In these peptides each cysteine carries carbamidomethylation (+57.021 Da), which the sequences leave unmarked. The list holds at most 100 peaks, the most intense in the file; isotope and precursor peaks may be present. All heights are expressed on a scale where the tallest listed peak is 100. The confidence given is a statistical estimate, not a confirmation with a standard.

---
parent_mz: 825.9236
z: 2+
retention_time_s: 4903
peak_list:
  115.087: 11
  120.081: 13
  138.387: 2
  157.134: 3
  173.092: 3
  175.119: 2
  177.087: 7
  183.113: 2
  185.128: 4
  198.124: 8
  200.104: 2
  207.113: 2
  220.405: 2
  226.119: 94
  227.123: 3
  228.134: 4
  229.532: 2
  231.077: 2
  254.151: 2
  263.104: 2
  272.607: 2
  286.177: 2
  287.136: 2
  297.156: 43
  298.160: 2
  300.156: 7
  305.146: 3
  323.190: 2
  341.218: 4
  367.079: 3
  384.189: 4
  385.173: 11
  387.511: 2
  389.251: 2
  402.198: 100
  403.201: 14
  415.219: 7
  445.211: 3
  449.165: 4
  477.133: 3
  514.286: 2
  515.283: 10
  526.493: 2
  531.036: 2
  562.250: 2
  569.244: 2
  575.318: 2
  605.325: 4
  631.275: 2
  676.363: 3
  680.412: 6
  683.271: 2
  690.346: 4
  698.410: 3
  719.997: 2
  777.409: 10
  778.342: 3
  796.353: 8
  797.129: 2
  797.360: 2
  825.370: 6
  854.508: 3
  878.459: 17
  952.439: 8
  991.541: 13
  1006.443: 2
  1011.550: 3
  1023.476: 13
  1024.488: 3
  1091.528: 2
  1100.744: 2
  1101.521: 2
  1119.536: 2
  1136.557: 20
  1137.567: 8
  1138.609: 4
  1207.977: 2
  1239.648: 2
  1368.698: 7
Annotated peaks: 120.081 is Imm-F, 157.134 is a2+, 177.087 is y2+, 185.128 is b2+, 198.124 is internal PQ-CO, 200.104 is internal QA, 226.119 is internal PQ, 227.123 is internal PQ M+1, 228.134 is internal LN, 263.104 is internal DF, 287.136 is y3-H2O+, 297.156 is internal PQA, 298.160 is internal PQA M+1, 300.156 is b3+, 305.146 is y3+, 341.218 is internal LNL, 384.189 is y4-H2O+, 385.173 is y4-NH3+, 402.198 is y4+, 403.201 is y4+ M+1, 449.165 is internal ADFD, 515.283 is y5+, 562.250 is b5+, 631.275 is b6-H2O+, 778.342 is b7-H2O+, 796.353 is b7+, 797.360 is b7+ M+1, 1006.443 is b9-NH3+, 1023.476 is b9+, 1024.488 is b9+ M+1, 1119.536 is b10-NH3+, 1136.557 is b10+, 1137.567 is b10+ M+1
Peptide call: LADFDSFLNLLPQAS (0.99)
Monoisotopic mass: 1649.8301 Da; Explained intensity: 71%; Cleavages seen: 9 of 14; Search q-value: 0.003; Source protein: CyanoQ (psbQ, P73048); Observed mass: 1649.833 Da; Cleavage: one end was not made by the enzyme

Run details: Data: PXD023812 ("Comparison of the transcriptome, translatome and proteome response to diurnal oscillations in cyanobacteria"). Organism of origin: Synechocystis sp. PCC 6803 substr. GT-I. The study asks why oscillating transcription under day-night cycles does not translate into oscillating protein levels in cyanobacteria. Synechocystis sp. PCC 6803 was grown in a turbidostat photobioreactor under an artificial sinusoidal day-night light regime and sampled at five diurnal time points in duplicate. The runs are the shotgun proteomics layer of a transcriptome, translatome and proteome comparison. Conditions of this sample: strain: PCC 6803 substrain GT-I; material: cells; medium: BG-11; setting: turbidostat photobioreactor, artificial day-night light regime, 7% CO2. The proteins underwent trypsin digestion. Setup: Q Exactive HF, HCD.